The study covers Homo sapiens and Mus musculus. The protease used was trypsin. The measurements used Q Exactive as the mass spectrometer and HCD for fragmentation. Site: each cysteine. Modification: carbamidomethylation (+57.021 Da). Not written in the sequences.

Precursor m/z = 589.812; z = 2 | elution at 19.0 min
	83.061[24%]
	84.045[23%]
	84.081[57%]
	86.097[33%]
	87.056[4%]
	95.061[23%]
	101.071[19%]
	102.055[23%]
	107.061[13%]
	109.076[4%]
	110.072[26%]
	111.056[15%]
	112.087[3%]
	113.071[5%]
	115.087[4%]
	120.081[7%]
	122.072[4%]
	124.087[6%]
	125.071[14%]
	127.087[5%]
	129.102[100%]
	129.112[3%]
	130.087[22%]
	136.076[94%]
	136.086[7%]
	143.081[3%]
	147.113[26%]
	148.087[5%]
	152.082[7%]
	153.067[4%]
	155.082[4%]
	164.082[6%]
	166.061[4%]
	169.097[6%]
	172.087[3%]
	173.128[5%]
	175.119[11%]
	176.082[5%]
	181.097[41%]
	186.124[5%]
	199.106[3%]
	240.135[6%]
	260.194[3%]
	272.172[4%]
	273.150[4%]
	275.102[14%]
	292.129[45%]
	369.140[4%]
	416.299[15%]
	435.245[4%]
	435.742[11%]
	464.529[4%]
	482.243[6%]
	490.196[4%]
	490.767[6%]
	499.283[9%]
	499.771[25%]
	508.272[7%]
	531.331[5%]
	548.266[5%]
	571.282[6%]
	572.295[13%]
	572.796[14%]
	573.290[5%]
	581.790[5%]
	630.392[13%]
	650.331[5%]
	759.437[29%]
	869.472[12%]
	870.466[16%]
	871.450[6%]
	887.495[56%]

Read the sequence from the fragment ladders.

Precursor record: m/z 589.812 | charge 2+ | neutral mass 1177.609 Da.

y ladder from the C-terminus, baseline water + proton = 19.018:
y1 147.113: +128.095 = K
y2 260.194: +113.081 = L/I
y3 416.299: +156.105 = R
y4 531.331: +115.032 = D
y5 630.392: +99.061 = V
y6 759.437: +129.045 = E
y7 887.495: +128.058 = Q
From the final y ion to the whole peptide (MH+): 291.12 = a mass that would fit Q + Y

From these steps alone: [291.12]QEVDRLK. Read L as L or I.

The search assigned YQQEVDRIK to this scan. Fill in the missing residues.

YQ accounts for the 291.12 gap (calc. 291.122).
Calculated mass 1177.609 Da; observed 1177.609 Da.

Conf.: 99%
Marked peaks:
mz,ion
84.045,imm. E-H2O
84.081,imm. K-NH3
86.097,imm. L/I
101.071,imm. Q
102.055,imm. E
112.087,imm. R-NH3
129.102,y1-H2O
129.112,imm. R
130.087,y1-NH3
136.076,imm. Y
147.113,y1
260.194,y2
275.102,b2-NH3
292.129,b2
416.299,y3
435.245,y7-H2O 2+
435.742,y7-NH3 2+
499.771,y8-NH3 2+
531.331,y4
630.392,y5
759.437,y6
870.466,y7-NH3
887.495,y7